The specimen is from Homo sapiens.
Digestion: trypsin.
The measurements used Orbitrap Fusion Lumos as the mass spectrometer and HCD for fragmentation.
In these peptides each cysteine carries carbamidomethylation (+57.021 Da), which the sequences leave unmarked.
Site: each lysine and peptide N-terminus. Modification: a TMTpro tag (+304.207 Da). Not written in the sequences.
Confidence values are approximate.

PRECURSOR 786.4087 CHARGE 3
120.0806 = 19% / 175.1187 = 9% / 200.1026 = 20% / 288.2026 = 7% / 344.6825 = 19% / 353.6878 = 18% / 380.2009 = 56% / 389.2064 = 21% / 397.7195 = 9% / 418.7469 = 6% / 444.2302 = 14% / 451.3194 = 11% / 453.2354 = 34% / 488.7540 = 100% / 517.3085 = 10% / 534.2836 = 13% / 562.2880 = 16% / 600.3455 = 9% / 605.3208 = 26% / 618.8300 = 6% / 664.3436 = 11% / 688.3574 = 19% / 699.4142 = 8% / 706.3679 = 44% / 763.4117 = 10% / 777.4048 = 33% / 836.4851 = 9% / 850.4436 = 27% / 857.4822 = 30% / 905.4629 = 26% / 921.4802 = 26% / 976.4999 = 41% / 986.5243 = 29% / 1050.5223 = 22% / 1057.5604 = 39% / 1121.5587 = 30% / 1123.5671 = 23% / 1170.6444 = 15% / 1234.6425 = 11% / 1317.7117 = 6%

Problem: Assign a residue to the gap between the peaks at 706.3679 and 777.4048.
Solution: For a gap of 71.0369, the match is alanine (A), with residue mass 71.0371.

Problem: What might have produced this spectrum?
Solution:
- NDATAQAFLAEASVM[Oxidation]TQLR: 99%

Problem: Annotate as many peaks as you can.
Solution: y1+ at 175.1187, y2+ at 288.2026, y4+ at 517.3085, y5+ at 664.3436, y6+ at 763.4117, y7+ at 850.4436, y8+ at 921.4802, y9+ at 1050.5223, y10+ at 1121.5587, y11+ at 1234.6425, b2+ at 534.2836, b3+ at 605.3208, b4+ at 706.3679, b5+ at 777.4048, b6+ at 905.4629, b7+ at 976.4999, b8+ at 1123.5671, y5-CH4SO+ at 600.3455, y6-CH4SO+ at 699.4142, y8-CH4SO+ at 857.4822, y9-CH4SO+ at 986.5243, y10-CH4SO+ at 1057.5604, y11-CH4SO+ at 1170.6444, y12-CH4SO+ at 1317.7117, b4-H2O+ at 688.3574, AQ internal at 200.1026, immonium F at 120.0806

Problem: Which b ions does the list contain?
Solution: b2, b3, b4, b5, b6, b7 and b8.

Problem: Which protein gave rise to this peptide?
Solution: Tyrosine-protein kinase CSK (CSK, P41240), residues 226 to 244.